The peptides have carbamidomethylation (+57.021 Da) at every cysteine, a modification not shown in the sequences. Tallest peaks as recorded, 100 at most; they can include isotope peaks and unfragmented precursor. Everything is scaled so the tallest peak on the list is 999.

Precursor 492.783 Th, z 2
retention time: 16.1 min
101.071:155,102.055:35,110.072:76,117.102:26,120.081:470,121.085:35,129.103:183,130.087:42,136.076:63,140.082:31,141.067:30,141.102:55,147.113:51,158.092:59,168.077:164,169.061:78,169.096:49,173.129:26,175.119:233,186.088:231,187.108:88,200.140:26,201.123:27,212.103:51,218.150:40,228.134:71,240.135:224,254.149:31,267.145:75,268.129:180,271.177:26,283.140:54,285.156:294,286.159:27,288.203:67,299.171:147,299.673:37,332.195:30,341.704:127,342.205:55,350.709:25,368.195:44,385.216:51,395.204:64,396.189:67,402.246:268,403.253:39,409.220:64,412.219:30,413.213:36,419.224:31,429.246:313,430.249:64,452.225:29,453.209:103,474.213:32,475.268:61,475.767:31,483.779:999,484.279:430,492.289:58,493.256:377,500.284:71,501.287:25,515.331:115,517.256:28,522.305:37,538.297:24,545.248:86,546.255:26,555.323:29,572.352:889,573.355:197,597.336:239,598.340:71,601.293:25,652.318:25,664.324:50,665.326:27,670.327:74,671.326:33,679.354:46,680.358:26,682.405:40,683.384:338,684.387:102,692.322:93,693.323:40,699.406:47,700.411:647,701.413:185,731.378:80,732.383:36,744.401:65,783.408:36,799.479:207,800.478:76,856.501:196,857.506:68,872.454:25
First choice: QGVQGINIR (99%)
Molecular formula: C41H73N15O13; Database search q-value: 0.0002; Species: Vibrio cholerae; Precursor neutral mass: 983.551 Da
Peak labels:
101.071: a1
158.092: a2
168.077: b2-H2O
169.061: b2-NH3
175.119: y1
186.088: b2
200.140: int VQ-CO
228.134: int VQ
267.145: b3-H2O
268.129: b3-NH3
271.177: y2-NH3
285.156: b3
286.159: b3 M+1
288.203: y2
299.171: int QGI
350.709: y6++
385.216: y3-NH3
395.204: b4-H2O
396.189: b4-NH3
402.246: y3
403.253: y3 M+1
413.213: b4
452.225: b5-H2O
453.209: b5-NH3
483.779: precursor-H2O++
484.279: precursor-H2O++ M+1
515.331: y4
555.323: y5-NH3
572.352: y5
573.355: y5 M+1
679.354: b7-H2O
680.358: b7-H2O M+1
683.384: y6-NH3
684.387: y6-NH3 M+1
700.411: y6
701.413: y6 M+1
799.479: y7
800.478: y7 M+1
856.501: y8
857.506: y8 M+1

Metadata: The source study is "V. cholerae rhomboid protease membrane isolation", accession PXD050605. The sample derives from Vibrio cholerae O1 biovar El Tor str. N16961. Conditions of this sample: strain: N16961; material: membrane fraction; fraction: gel band 10. The sample was digested using trypsin. MS used: Orbitrap Fusion Lumos.